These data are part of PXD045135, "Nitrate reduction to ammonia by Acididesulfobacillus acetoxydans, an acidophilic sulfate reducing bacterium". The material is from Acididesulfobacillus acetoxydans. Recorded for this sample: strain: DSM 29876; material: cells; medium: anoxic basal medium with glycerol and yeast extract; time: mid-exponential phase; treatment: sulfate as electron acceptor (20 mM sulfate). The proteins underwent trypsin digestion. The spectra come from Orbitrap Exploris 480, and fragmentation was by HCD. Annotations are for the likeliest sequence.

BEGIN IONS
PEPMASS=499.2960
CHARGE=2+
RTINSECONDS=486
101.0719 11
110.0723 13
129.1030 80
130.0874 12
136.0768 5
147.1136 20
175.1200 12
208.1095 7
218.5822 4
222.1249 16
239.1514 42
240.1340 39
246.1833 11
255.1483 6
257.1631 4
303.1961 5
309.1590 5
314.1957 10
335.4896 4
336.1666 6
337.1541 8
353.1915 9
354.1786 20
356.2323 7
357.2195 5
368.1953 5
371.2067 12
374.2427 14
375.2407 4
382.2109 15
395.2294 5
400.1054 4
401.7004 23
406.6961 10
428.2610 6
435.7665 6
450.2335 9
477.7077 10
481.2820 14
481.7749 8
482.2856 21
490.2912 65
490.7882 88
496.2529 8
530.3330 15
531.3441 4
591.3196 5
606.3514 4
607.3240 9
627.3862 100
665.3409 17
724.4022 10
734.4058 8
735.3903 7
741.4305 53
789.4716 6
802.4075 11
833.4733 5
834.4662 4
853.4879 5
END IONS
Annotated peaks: 147.1136 [y1], 246.1833 [y2], 374.2427 [y3], 530.3330 [y5], 627.3862 [y6], 314.1957 [y6++], 741.4305 [y7], 257.1631 [b2], 371.2067 [b3], 129.1030 [y1-H2O], 130.0874 [y1-NH3], 356.2323 [y3-H2O], 357.2195 [y3-NH3], 724.4022 [y7-NH3], 239.1514 [b2-H2O], 240.1340 [b2-NH3], 353.1915 [b3-H2O], 354.1786 [b3-NH3], 607.3240 [b6-NH3], 734.4058 [b7-H2O], 735.3903 [b7-NH3], 368.1953 [b7-NH3++], 833.4733 [b8-H2O], 101.0719 [a1], 490.2912 [precursor-H2O++], 490.7882 [precursor-NH3++], 382.2109 [int PGVQ], 481.2820 [int PGVQV]
Sequence: QKNPGVQVK
How sure: high, 99%
PTMs: none
Theoretical neutral mass: 996.5716 Da
Mass error: +5.8 ppm
Share of listed intensity explained: 72%
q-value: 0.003
Source protein: Basic membrane protein (DEACI_0588, A0A8S0XX55)
Residues: 69-77
Peptide ends: one end was not made by the enzyme
Residues the ladder does not order: Q1-K2, G5-V6